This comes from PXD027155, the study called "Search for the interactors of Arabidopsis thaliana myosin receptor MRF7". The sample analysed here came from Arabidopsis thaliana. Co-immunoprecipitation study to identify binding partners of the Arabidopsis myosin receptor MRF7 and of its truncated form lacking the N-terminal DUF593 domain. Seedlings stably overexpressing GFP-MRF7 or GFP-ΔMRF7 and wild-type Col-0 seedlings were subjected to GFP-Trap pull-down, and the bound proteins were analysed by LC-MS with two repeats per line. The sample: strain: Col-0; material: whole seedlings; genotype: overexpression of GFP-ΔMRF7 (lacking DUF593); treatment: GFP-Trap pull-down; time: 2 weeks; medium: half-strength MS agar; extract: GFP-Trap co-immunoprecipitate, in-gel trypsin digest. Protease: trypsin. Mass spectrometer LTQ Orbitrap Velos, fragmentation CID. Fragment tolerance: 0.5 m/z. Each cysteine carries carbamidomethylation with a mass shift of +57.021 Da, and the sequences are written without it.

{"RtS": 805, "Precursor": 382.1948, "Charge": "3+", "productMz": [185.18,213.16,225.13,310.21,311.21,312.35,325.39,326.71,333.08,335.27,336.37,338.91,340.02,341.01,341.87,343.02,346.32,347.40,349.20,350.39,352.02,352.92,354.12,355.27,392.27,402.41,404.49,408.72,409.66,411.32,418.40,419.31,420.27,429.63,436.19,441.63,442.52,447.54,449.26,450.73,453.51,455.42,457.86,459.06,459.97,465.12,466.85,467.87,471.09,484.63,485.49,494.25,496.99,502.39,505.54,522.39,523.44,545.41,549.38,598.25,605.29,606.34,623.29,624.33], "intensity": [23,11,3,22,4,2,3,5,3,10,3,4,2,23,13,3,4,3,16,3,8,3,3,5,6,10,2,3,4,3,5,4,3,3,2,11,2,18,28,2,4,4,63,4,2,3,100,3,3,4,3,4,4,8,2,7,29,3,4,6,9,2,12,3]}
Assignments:
310.21: y2
402.41: y7^2
466.85: y8^2
523.44: y9^2
349.20: y9^3
213.16: b2
623.29: b6
457.86: y8-H2O^2
605.29: b6-H2O
185.18: a2
606.34: b6-H2O isotope
624.33: b6 isotope
Top candidate: VIESGHPDYK (prob. 98%)
Mods: none; Molecular formula: C51H77N13O17; Error: +5.7 ppm; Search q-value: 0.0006; Order taken from the database: S4-H6, P7-D8, Y9-K10